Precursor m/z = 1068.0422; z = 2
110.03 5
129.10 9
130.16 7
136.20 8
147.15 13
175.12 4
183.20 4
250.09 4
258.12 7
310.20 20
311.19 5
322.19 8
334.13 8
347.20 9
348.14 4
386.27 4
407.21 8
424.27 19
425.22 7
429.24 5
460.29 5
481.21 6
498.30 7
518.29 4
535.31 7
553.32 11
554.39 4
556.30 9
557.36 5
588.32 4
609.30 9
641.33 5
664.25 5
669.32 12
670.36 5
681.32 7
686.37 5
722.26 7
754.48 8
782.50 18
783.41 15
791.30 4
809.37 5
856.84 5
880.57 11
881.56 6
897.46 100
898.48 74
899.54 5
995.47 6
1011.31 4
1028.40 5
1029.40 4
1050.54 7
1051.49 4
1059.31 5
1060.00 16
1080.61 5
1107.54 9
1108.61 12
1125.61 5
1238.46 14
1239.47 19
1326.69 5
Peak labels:
129.10 a1+ or y1-H2O+
136.20 imm. Y
147.15 y1+
258.12 b2+
310.20 y2+
386.27 b3+
407.21 y3-NH3+
424.27 y3+
535.31 y4-H2O+
553.32 y4+
554.39 y4+ isotope
556.30 b5+
641.33 a6+
664.25 y5-NH3+
669.32 b6+
670.36 b6+ isotope
681.32 y5+
754.48 a7+
782.50 b7+
880.57 b8-NH3+
881.56 b8-NH3+ isotope
897.46 b8+
898.48 b8+ isotope
1011.31 y7-NH3+
1028.40 y7+
1029.40 y7+ isotope
1060.00 p-NH3++
1107.54 b10+
1238.46 y9+
Match: RTQGLLLDPIW(diox)EQENYK
Probability correct: 90%
Could also be: none
Modified residues: dioxidation on W11
Chemical formula: C95H147N25O31
Explained intensity: 65%
Bond coverage: 12 of 16
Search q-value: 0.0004
From protein: Putative major capsid protein (SPN3US_0075, G5DEG8)
Species: Salmonella phage
Neutral mass: 2134.070 Da
Stretches of unproven order: R1-T2, G4-L5, P9-I10, W11-E12

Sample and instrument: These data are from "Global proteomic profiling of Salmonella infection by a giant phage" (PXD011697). The sample was obtained from Salmonella phage SPN3US. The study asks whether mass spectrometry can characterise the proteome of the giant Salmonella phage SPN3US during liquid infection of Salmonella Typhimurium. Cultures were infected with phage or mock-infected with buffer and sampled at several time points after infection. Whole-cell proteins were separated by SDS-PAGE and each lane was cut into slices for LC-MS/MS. Experimental condition: material: cells; medium: M9CA medium with glucose. Proteolytic enzyme: trypsin. Instrument used: Orbitrap Fusion Lumos. MS2 resolution: low (0.5 m/z tolerance).